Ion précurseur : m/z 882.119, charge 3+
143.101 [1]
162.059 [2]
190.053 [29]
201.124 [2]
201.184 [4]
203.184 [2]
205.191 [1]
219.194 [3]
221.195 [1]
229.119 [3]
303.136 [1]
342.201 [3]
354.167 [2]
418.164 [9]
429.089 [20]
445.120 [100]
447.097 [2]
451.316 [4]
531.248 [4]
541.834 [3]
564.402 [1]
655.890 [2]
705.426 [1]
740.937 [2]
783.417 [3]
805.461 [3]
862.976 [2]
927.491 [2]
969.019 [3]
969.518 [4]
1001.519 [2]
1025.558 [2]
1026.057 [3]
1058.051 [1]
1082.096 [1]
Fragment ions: {"162.06": "a1+", "190.05": "b1+", "303.14": "b2+", "342.20": "LDL internal", "354.17": "b3-CH4SO+", "418.16": "b3+", "451.32": "y1+", "531.25": "b4+", "541.83": "y7++", "564.40": "y2+", "655.89": "y9++", "705.43": "y10++", "740.94": "y11++", "805.46": "y12++", "862.98": "y13++", "927.49": "y14++"}
Possible identities:
  (+42.01)-M(+15.99)LDLLM(+15.99)EDEAVLDRGASFLK(+304.21) (0.99)
Calculated monoisotopic mass: 2643.3442 Da | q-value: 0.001 | Protein match: Anion exchange protein (Slc4a4, A0A8I6ABC3) | Location: 1-20 | Measured neutral mass: 2643.335 Da | Stretches of unproven order: L5-M6, L12-D13, R14-F18

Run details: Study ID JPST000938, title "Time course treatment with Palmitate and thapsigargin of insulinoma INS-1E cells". Sampled organism(s): Rattus rattus. Conditions of this sample: material: INS-1E insulinoma cells; strain: INS-1E. Protein cleavage by trypsin. Setup: LTQ Orbitrap Velos, HCD.